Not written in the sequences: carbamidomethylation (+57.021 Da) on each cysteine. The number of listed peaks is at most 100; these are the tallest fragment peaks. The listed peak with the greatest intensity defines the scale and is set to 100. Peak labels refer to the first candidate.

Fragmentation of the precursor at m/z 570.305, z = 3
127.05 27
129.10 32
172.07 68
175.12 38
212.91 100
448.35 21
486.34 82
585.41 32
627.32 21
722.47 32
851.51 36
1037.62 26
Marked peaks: 175.12 y1 +R, 486.34 y4 +LVV, 585.41 y5 +V, 722.47 y6 +H, 851.51 y7 +E, 1037.62 y9 +SV, 172.07 b2 +NG
Shortlist:
1. NGSGVQESVEHVLVVR | 90%
Modifications: none
Calculated mass: 1707.8904 Da
Share of listed intensity explained: 61%
Observed mass: 1707.893 Da

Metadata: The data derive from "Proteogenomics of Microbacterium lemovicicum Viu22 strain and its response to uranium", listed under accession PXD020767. Sample origin: Microbacterium sp. LEw-1055. The sample: strain: Viu22. The proteins were cleaved with trypsin. The mass spectrometer used for acquisition was Q Exactive HF.